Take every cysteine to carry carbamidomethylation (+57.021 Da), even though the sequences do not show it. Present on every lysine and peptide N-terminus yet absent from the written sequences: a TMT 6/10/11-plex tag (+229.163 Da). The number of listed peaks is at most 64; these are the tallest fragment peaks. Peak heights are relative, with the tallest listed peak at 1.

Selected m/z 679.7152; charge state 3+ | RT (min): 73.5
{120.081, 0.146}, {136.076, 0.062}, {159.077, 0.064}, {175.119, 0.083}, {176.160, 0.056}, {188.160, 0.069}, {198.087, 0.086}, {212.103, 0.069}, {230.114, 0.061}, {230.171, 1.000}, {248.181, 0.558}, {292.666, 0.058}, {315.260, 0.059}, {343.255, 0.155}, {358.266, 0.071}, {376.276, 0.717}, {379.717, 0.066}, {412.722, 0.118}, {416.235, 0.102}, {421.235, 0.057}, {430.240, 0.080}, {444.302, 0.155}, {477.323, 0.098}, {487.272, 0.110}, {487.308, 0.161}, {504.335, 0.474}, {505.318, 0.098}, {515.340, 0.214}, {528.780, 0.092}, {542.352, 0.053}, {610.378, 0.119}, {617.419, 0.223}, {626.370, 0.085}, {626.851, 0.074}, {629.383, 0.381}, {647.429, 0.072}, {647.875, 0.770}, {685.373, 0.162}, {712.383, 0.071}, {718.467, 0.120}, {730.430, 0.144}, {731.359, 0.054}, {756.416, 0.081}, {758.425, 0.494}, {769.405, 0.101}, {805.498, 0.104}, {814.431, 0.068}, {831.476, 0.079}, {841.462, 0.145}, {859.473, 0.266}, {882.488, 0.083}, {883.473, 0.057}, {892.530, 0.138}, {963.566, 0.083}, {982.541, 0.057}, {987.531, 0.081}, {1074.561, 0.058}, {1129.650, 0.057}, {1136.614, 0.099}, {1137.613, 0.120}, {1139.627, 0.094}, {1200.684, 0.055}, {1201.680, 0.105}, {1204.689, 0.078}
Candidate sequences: {"LTANETQSASSTLQK": "firm"}
Formula: C80[13C]8H151N21[15N]2O31
Calculated mass: 2036.1155 Da
Share of listed intensity explained: 55%
Cleavages seen: 14 of 14
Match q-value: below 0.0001
Order not shown by the fragments: none
Peak assignments:
int SA 159.08
int TQ-18 212.10
int TQ 230.11
cleaved tag 230.17
a1 315.26
b1 343.26
y1-18 358.27
y1 376.28
b2 444.30
y2-17 487.31
y2 504.34
b3 515.34
y3 617.42
b4 629.38
y4 718.47
a5 730.43
b5 758.43
y5 805.50
a6 831.48
b6-18 841.46
b6 859.47
y6 892.53
y7 963.57
b7 987.53
b8 1074.56

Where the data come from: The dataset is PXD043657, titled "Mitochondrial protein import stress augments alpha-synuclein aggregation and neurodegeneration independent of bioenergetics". The sample analysed here came from Mus musculus. Conditions of this sample: material: spinal cord, Triton X-100 insoluble fraction; extract: 0.5% Triton X-100 insoluble fraction. The digesting enzyme was trypsin. Data acquired on Orbitrap Fusion Lumos.